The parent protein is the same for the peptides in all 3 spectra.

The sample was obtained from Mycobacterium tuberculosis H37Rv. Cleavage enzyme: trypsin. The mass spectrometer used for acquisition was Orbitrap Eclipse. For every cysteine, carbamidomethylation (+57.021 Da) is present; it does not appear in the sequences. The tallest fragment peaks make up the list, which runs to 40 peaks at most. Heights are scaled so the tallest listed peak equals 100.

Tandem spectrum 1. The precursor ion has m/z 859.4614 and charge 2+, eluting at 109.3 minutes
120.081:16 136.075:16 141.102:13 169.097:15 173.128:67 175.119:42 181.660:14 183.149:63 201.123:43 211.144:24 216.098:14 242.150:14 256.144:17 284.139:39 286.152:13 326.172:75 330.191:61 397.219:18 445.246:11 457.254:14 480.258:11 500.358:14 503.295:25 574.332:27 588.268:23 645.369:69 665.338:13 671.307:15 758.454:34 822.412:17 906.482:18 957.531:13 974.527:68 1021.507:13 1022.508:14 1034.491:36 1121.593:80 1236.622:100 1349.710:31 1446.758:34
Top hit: SLAPLDFDTIAASIQR
Confidence: 99%
Annotated peaks:
1236.622  y11
1121.593  y10
326.172  internal-PLD
645.369  y6
974.527  y9
173.128  a2
183.149  internal-PL-CO
201.123  b2
175.119  y1
758.454  y7
1446.758  y13
1349.710  y12
574.332  y5
503.295  y4
211.144  internal-PL
588.268  internal-PLDFD
120.081  immonium F
169.097  internal-AP
242.150  internal-IQ
141.102  internal-AP-CO
286.152  y2-NH3

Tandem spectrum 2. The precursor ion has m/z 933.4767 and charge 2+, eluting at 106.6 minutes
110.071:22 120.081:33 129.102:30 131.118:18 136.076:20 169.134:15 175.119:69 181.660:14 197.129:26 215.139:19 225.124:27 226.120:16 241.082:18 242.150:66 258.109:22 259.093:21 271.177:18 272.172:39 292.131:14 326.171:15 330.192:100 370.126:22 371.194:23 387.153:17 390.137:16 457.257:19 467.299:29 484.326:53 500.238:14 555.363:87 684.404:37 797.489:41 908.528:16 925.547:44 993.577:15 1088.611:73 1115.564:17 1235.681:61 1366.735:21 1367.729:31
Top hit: IQEEMFYQLEAPVLR
Confidence: 99%
Annotated peaks:
555.363  y5
1088.611  y9
175.119  y1
242.150  b2
1235.681  y10
484.326  y4
925.547  y8
797.489  y7
684.404  y6
120.081  immonium F
467.299  y4-NH3
225.124  b2-NH3
197.129  internal-PV
371.194  b3
258.109  internal-QE
259.093  internal-EE
136.076  immonium Y
241.082  internal-EE-H2O
271.177  y2-NH3
387.153  internal-QEE
908.528  y8-NH3
169.134  internal-PV-CO
292.131  internal-YQ
500.238  b4

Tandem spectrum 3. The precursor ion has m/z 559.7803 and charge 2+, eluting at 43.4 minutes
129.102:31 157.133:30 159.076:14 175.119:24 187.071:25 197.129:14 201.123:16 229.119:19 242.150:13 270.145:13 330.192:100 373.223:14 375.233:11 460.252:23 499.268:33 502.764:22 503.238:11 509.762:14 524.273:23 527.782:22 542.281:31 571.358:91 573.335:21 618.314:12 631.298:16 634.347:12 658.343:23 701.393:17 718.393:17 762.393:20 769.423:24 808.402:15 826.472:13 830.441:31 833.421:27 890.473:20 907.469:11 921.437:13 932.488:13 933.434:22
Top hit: GEVDM(ox)PVTVR
Confidence: 99%
Annotated peaks:
571.358  y5
833.421  y7
187.071  b2
769.423  y7-CH4SO
175.119  y1
527.782  prec-CH4SO²⁺
718.393  y6
159.076  a2
932.488  y8
375.233  y3

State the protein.
3-methyl-2-oxobutanoate dehydrogenase subunit beta (bkdB, P9WIS1).

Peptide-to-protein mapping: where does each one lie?
GEVDMPVTVR (129-138), SLAPLDFDTIAASIQR (260-275), IQEEMFYQLEAPVLR (299-313).

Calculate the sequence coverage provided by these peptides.
The peptides include 41 of the 348 residues of the protein (12%).